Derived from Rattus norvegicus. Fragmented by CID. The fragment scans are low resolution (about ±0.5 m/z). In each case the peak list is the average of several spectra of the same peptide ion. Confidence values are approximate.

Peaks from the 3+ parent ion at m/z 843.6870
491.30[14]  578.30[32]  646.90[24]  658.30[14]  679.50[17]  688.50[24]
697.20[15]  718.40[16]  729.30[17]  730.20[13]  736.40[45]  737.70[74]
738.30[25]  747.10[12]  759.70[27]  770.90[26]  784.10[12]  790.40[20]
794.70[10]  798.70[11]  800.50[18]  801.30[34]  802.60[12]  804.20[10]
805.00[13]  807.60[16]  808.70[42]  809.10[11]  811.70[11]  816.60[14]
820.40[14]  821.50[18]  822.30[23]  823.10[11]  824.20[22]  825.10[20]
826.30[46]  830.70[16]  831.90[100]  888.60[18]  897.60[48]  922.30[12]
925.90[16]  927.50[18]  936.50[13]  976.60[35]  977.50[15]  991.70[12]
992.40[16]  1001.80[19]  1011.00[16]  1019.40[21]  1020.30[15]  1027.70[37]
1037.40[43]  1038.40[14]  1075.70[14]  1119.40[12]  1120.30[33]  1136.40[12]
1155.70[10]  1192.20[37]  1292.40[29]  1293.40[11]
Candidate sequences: {"NSAGQAEC(cam)SC(cam)QVTVDDAGTSENTK": "90%"}
Molecular formula: C96H157N31O45S2
Matched intensity: 40%
Backbone bonds with an ion: 10 of 23
Order not fixed by the main ion series: N1-E7, C8-V12, D16-A17, E21-T23
Ions assigned:
491.30[14](y4)  578.30[32](y5)  646.90[24](b12 2+)  658.30[14](b7)  679.50[17](y6)  688.50[24](unknown)
697.20[15](b13 2+)  718.40[16](unknown)  729.30[17](unknown)  730.20[13](unknown)  736.40[45](y7)  737.70[74](b14-H2O 2+)
738.30[25](unknown)  747.10[12](b14 2+)  759.70[27](unknown)  770.90[26](unknown)  784.10[12](unknown)  790.40[20](y8-NH3 or a8)
794.70[10](unknown)  798.70[11](unknown)  800.50[18](unknown)  801.30[34](b8-NH3)  802.60[12](unknown)  804.20[10](unknown)
805.00[13](unknown)  807.60[16](unknown)  808.70[42](unknown)  809.10[11](unknown)  811.70[11](unknown)  816.60[14](unknown)
820.40[14](unknown)  821.50[18](unknown)  822.30[23](unknown)  823.10[11](unknown)  824.20[22](unknown)  825.10[20](unknown)
826.30[46](unknown)  830.70[16](unknown)  831.90[100](unknown)  888.60[18](unknown)  897.60[48](b17 2+)  922.30[12](y9)
925.90[16](b18 2+)  927.50[18](unknown)  936.50[13](y17 2+)  976.60[35](b19 2+)  977.50[15](unknown)  991.70[12](unknown)
992.40[16](unknown)  1001.80[19](unknown)  1011.00[16](unknown)  1019.40[21](unknown)  1020.30[15](unknown)  1027.70[37](unknown)
1037.40[43](y10)  1038.40[14](y10 isotope)  1075.70[14](unknown)  1119.40[12](unknown)  1120.30[33](unknown)  1136.40[12](y11)
1155.70[10](unknown)  1192.20[37](b23 2+)  1292.40[29](b12)  1293.40[11](b12 isotope)